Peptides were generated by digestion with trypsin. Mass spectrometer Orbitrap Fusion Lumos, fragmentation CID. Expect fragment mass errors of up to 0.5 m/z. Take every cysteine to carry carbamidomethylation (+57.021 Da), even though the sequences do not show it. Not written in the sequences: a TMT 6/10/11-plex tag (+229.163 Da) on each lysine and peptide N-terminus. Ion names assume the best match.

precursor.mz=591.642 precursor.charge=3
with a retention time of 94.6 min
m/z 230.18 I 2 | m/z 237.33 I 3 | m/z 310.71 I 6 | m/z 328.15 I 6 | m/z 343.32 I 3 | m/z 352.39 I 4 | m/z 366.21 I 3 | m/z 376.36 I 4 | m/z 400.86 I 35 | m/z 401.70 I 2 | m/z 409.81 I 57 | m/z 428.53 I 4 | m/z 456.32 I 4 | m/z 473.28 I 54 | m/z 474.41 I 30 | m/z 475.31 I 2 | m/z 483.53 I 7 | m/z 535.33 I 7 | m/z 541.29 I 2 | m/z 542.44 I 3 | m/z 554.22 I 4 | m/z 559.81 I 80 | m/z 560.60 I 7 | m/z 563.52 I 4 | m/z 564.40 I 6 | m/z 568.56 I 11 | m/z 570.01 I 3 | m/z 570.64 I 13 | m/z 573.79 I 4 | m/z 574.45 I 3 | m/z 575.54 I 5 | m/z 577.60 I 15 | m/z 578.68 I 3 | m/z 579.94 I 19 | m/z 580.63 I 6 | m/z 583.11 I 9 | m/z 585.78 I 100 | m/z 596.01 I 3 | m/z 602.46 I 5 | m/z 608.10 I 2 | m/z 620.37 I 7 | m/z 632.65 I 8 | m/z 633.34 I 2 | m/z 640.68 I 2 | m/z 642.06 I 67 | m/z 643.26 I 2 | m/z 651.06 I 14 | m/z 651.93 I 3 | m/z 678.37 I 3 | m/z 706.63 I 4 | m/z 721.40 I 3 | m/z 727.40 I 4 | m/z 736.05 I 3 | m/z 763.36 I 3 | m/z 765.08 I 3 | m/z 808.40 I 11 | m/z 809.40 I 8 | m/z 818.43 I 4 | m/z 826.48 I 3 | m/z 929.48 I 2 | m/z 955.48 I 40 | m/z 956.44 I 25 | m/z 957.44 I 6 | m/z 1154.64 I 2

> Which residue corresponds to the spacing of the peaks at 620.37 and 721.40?
The residue mass of threonine (T) is 101.05, which matches the gap of 101.03.

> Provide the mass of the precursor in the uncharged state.
Take the m/z, subtract 1.00728, multiply what remains by 3, and you get 1771.904 Da.

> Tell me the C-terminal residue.
Lysine, written K.

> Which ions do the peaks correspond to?
- 376.36: y1 +K
- 473.28: y2 +P
- 620.37: y3 +M(ox)
- 721.40: y4 +T
- 818.43: y5 +P
- 409.81: y5^2
- 808.40: b5
- 955.48: b6 +F
- 577.60: b8^2 +PT
- 651.06: b9^2 +M(ox)
- 456.32: y2-NH3
- 400.86: y5-H2O^2
- 568.56: b8-H2O^2
- 642.06: b9-H2O^2
- 585.78: precursor-H2O^3
- 956.44: b6 M+1

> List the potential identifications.
- VCFGDFPTM(ox)PK	0.99

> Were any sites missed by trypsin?
No.

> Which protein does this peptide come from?
Zinc phosphodiesterase ELAC protein 2 (ELAC2, Q9BQ52), residues 752 to 762.

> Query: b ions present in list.
b5, b6, b8 and b9.

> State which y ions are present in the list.
y1, y2, y3, y4 and y5.